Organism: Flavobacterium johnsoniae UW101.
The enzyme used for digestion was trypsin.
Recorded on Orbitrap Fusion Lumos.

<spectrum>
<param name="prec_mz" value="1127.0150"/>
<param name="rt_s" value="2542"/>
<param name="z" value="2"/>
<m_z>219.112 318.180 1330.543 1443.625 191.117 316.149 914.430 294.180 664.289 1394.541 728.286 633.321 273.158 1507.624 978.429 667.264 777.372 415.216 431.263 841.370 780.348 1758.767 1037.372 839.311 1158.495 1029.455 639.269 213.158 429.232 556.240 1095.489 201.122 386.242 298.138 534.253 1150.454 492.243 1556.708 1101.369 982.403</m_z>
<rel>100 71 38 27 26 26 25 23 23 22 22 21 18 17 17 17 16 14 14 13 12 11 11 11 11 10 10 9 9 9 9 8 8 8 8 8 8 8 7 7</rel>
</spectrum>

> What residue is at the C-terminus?
Lysine, i.e. K.

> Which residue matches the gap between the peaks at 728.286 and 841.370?
Subtraction gives 113.084, which matches the residue mass of leucine or isoleucine (L/I) (113.084).

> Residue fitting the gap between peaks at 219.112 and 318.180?
The spacing comes out at 99.068. That corresponds to valine (V), residue mass 99.068.

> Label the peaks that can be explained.
191.117 [a2], 201.122 [int. LS], 213.158 [int. VL], 219.112 [b2], 294.180 [y2], 298.138 [int. LSD-H2O], 316.149 [int. LSD], 318.180 [b3], 415.216 [int. VLSD], 429.232 [int. LSDI], 431.263 [b4], 492.243 [y4-CH4SO], 556.240 [y4], 633.321 [b6], 664.289 [y6-CH4SO], 728.286 [y6], 777.372 [y7-CH4SO], 841.370 [y7], 914.430 [y8-CH4SO], 978.429 [y8], 1029.455 [y9-CH4SO], 1158.495 [y10-CH4SO], 1330.543 [y12-CH4SO], 1394.541 [y12], 1443.625 [y13-CH4SO], 1507.624 [y13], 1556.708 [y14-CH4SO], 1758.767 [y16-CH4SO]

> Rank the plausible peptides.
FAVLSDILGDEDHLGDM[Oxidation]DFK
Probability correct: 99%
Next best: nothing close

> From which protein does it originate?
Polyribonucleotide nucleotidyltransferase (pnp, A5FJZ1), residues 480 to 499.